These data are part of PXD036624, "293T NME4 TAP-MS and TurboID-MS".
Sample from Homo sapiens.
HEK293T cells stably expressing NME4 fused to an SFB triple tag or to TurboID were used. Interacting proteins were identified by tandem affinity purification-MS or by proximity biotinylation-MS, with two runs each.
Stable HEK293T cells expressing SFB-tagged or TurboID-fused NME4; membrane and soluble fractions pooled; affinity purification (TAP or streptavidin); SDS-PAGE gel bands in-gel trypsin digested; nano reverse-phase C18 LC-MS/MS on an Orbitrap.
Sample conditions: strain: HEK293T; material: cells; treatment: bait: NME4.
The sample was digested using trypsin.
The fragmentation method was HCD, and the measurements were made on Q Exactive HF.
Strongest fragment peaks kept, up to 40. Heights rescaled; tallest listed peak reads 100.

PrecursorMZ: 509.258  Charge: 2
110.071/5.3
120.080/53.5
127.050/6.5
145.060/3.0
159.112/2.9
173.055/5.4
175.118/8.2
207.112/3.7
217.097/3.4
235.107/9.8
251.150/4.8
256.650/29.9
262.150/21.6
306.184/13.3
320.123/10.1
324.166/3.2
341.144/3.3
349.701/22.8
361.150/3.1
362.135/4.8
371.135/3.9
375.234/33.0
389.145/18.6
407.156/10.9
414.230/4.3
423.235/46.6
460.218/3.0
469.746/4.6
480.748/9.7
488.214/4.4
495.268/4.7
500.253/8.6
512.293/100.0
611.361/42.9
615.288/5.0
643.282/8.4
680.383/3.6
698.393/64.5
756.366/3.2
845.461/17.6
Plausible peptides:
* GDFSVHISR (confidence 99%)
PTMs: none | Backbone bonds with an ion: 8 of 8 | Source protein: Nucleoside diphosphate kinase, mitochondrial (NME4, O00746) | Location: 139-147 | Species: Homo sapiens
Peak annotations: 110.071 = immonium H; 120.080 = immonium F; 145.060 = a2; 173.055 = b2; 175.118 = y1; 207.112 = int FS-CO; 217.097 = int FS-H2O; 235.107 = int FS; 251.150 = int HI; 256.650 = y4^2; 262.150 = y2; 306.184 = y5^2; 320.123 = b3; 324.166 = int SVH; 349.701 = y6^2; 375.234 = y3; 389.145 = b4-H2O; 407.156 = b4; 414.230 = y7-H2O^2; 423.235 = y7^2; 480.748 = y8^2; 488.214 = b5-H2O; 495.268 = y4-NH3; 500.253 = prec-H2O^2; 512.293 = y4; 611.361 = y5; 615.288 = a6; 643.282 = b6; 680.383 = y6-H2O; 698.393 = y6; 756.366 = b7; 845.461 = y7